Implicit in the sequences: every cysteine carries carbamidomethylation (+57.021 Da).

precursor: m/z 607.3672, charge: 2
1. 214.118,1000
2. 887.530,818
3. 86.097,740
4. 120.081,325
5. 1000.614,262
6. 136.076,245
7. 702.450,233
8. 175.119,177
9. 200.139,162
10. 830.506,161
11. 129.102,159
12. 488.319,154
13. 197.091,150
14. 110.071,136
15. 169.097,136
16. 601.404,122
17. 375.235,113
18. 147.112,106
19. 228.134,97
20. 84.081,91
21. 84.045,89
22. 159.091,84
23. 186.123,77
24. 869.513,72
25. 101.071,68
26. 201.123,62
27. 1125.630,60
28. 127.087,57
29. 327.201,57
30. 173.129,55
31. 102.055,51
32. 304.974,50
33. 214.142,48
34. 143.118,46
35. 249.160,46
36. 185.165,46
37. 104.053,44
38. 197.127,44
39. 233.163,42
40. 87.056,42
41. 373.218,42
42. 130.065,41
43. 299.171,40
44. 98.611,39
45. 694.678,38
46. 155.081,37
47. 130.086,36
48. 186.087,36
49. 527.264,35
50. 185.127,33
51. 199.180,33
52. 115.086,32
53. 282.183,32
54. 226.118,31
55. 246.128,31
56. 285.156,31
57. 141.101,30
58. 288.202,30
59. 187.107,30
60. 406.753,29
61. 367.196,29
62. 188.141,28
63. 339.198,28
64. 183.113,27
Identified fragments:
ion	m/z
y1	175.119
y2	288.202
y3	375.235
y4	488.319
y5	601.404
y6	702.450
y7	830.506
y8	887.530
y9	1000.614
b2	214.118
b3	327.201
y7-H2O^2	406.753
y8-H2O	869.513
b2-NH3	197.091
b4-NH3	367.196
a2	186.123
internal LS-CO	173.129
internal LS-H2O	183.113
internal GQ	186.087
internal NI-CO	200.139
internal LS	201.123
internal NI	228.134
internal NIG	285.156
internal IGQ	299.171
immonium Q-NH3	84.045
immonium L/I	86.097
immonium N	87.056
immonium Q	101.071
Candidate: VNIGQTILSIR
Estimated confidence: 0.99
Precursor mass error: +0.7 ppm | Backbone bonds with an ion: 9 of 10 | Precursor neutral mass: 1212.720 Da | Order not shown by the fragments: V1-N2

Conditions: Enzymatic digestion was performed using trypsin. Instrument: Q Exactive HF-X, HCD.